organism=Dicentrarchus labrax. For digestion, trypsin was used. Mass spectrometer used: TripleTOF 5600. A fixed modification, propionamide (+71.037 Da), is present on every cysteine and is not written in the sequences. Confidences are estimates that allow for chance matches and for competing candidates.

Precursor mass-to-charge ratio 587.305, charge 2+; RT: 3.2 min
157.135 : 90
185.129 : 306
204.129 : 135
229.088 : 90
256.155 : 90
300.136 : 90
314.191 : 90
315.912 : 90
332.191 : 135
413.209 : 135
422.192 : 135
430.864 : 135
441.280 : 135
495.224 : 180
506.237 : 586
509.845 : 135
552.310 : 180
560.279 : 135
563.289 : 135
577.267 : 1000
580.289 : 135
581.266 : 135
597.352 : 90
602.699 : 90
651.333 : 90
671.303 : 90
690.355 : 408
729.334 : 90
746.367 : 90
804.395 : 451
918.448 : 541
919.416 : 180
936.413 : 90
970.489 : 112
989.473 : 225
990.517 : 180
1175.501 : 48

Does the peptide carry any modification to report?
Negative.

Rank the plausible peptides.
{"ALANNLACQGK": "very strong"}

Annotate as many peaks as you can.
577.267 y5, 506.237 y4, 918.448 y8, 804.395 y7, 690.355 y6, 185.129 b2, 989.473 y9, 332.191 y3, 413.209 LANN internal, 970.489 b9, 157.135 a2, 651.333 b7-NH3

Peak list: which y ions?
y3, y4, y5, y6, y7, y8 and y9.